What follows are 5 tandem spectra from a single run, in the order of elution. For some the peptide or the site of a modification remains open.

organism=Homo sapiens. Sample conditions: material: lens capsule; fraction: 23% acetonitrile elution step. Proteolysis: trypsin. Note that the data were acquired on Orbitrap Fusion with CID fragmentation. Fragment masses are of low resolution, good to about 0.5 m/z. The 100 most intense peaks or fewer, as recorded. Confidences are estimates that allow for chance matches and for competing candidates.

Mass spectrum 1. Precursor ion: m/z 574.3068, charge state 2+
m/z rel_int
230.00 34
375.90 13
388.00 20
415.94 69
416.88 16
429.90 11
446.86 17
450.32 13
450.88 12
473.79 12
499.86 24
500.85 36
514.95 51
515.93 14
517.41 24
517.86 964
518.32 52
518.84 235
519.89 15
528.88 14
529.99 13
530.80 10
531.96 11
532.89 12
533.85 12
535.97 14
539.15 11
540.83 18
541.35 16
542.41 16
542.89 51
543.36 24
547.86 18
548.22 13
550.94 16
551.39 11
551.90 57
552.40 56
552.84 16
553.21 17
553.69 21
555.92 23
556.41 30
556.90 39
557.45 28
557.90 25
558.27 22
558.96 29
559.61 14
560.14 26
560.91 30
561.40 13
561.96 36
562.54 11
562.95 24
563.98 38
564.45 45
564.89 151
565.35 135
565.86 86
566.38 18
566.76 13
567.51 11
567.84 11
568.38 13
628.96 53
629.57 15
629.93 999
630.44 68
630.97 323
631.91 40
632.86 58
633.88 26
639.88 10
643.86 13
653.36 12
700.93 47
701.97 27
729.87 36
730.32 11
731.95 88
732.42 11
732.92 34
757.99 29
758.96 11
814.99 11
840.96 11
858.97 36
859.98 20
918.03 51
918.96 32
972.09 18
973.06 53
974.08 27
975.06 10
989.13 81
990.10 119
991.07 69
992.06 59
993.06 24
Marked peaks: y5 at 517.86, y6 at 632.86, y7 at 731.95, b1 at 415.94, b2 at 514.95, b3 at 629.93, b4 at 700.93, b5 at 757.99, b6 at 858.97, b7 at 973.06, y5-H2O at 499.86, y5-NH3 at 500.85, p-H2O++ at 564.89, b1 iso1 at 416.88, b2 iso1 at 515.93, y6 iso1 at 633.88, b4 iso1 at 701.97, b5 iso1 at 758.96, b6 iso1 at 859.98, b7 iso1 at 974.08
Peptide matches: {"(+229.16)-WVDAGTNR": "70%"}
Precursor neutral mass: 1146.599 Da

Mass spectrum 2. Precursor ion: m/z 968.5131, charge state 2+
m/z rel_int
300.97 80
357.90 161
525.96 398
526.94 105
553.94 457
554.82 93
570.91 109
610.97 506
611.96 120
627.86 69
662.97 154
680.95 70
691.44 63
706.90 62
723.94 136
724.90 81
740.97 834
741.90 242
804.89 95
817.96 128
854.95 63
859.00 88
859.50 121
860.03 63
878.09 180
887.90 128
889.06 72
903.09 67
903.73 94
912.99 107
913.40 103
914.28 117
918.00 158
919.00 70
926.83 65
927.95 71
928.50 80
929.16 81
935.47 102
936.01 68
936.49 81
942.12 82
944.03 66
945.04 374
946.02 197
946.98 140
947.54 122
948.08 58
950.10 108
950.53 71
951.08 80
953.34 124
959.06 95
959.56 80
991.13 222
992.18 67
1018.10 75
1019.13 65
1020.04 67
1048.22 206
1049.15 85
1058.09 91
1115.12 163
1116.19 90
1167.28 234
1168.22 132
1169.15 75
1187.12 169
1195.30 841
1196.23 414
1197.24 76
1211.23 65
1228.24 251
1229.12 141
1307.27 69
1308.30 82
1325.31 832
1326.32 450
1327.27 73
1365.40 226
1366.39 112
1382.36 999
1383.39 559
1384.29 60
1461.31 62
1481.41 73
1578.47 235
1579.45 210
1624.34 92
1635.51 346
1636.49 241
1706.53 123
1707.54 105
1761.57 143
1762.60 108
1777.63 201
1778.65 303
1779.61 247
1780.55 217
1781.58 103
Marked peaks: y5 at 570.91, y6 at 627.86, y7 at 740.97, y9 at 945.04, y10 at 1058.09, y11 at 1115.12, y12 at 1228.24, y13 at 1325.31, y13++ at 662.97, y14 at 1382.36, y14++ at 691.44, y15 at 1481.41, y16 at 1578.47, y17 at 1635.51, b1 at 300.97, b2 at 357.90, b4 at 553.94, b5 at 610.97, b8 at 878.09, b9 at 991.13, b10 at 1048.22, b11 at 1195.30, b13 at 1365.40, b17 at 1761.57, y7-NH3 at 723.94, y12-NH3 at 1211.23, y13-H2O at 1307.27, a4 at 525.96, b12 or y13-NH3 at 1308.30, p-H2O++ at 959.06, b4 iso1 at 554.82, b5 iso1 at 611.96, y7-NH3 iso1 at 724.90, y7 iso1 at 741.90, y9 iso1 at 946.02, b9 iso1 at 992.18, b10 iso1 at 1049.15, y11 iso1 at 1116.19, b11 iso1 at 1196.23, y12 iso1 at 1229.12, y13 iso1 at 1326.32, b13 iso1 at 1366.39, y14 iso1 at 1383.39, y16 iso1 at 1579.45, y17 iso1 at 1636.49, b17 iso1 at 1762.60
Peptide matches: {"(+229.16)-AGPVGPP(+15.99)GLGFP(+15.99)GPP(+15.99)GER": "65%"}
Precursor neutral mass: 1935.012 Da

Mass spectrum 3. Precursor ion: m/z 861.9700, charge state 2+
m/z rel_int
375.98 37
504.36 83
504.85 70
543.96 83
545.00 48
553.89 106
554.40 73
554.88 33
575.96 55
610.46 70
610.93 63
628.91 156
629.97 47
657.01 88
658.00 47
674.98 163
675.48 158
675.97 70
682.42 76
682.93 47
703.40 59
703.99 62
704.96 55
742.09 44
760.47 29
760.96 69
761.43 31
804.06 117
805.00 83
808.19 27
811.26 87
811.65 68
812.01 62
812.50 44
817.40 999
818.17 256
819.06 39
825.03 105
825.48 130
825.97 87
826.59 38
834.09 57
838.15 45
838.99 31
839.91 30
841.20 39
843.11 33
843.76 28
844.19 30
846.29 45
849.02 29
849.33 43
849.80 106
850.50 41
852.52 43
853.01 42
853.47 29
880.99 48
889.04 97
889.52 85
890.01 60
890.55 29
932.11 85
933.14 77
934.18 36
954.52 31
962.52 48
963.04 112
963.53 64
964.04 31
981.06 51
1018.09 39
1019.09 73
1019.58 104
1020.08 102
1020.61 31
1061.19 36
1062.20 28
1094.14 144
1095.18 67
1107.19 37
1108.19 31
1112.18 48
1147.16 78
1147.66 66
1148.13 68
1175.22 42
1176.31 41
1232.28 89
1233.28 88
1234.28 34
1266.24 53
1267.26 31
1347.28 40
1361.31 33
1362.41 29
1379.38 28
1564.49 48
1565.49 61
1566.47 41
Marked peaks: y1 at 375.98, y2 at 504.85, y3 at 575.96, y5 at 834.09, y6 at 981.06, y7 at 1094.14, y9 at 1266.24, y10 at 1379.38, b4 at 628.91, b5 at 742.09, b6 at 889.04, b7 at 1018.09, b8 at 1147.16, b10 at 1347.28, y6-H2O at 963.04, y10-H2O at 1361.31, b4-H2O at 610.93, b4 iso1 at 629.97, y7 iso1 at 1095.18, y9 iso1 at 1267.26
Peptide matches: {"(+229.16)-NIGN(+0.98)LFEEAEK(+229.16)": "90%", "(+229.16)-N(+0.98)IGNLFEEAEK(+229.16)": "10%"}
Modifications: a TMT 6/10/11-plex tag on the N-terminus, deamidation on N4 and a TMT 6/10/11-plex tag on K11
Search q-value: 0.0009
Protein match: Laminin subunit beta-1 (LAMB1, P07942)
Protein positions: 1245-1255
Precursor neutral mass: 1721.925 Da

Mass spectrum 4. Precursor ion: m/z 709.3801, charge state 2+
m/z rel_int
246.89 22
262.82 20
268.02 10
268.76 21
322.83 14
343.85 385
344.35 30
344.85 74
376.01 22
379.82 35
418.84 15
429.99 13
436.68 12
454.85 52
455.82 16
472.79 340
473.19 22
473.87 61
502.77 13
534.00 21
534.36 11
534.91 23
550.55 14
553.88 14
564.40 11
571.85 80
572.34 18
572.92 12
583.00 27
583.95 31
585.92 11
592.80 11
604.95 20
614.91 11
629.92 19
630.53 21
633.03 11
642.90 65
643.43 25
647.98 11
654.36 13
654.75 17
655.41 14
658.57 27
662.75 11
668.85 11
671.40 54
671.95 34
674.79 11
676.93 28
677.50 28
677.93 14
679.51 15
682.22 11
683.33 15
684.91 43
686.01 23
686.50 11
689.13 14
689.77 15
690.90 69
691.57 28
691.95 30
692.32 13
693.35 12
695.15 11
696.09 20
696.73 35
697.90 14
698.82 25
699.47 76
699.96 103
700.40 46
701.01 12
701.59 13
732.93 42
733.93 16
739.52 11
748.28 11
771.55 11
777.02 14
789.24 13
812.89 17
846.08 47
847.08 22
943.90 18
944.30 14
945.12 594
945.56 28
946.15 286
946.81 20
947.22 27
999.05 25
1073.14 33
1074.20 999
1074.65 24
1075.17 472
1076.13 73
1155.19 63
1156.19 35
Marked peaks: y4 at 246.89, y5 at 343.85, y6 at 472.79, y7 at 571.85, y8 at 684.91, y11 at 1073.14, b4 at 732.93, b5 at 846.08, b6 at 945.12, b7 at 1074.20, y6-H2O at 454.85, p-H2O++ at 699.96, y6-H2O iso1 at 455.82, y8 iso1 at 686.01, b4 iso1 at 733.93, b5 iso1 at 847.08
Peptide matches: {"(+229.16)-DFLQLVEPGGGG": "30%"}
Precursor neutral mass: 1416.746 Da

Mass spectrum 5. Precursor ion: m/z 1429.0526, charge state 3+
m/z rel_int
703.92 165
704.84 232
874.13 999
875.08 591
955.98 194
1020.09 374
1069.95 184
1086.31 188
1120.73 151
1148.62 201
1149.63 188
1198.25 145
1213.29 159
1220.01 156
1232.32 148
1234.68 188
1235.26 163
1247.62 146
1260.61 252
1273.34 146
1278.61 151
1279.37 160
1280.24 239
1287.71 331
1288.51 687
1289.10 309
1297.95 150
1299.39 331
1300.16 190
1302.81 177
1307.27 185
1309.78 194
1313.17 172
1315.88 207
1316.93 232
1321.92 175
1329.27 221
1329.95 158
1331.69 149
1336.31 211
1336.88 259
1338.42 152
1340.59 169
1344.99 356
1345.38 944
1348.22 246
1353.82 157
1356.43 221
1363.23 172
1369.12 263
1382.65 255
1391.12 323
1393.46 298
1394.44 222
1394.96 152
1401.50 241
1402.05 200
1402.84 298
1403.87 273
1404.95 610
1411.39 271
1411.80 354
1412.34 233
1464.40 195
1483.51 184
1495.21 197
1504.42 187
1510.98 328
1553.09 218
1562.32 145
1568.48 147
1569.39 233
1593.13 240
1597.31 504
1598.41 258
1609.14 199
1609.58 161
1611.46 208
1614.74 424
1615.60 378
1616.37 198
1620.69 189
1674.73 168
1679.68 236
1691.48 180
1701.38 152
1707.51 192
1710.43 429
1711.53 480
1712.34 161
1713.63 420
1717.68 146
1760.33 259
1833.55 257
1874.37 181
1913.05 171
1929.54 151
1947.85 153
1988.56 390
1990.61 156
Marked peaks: -
Peptide matches: no peptide assigned
Precursor neutral mass: 4284.136 Da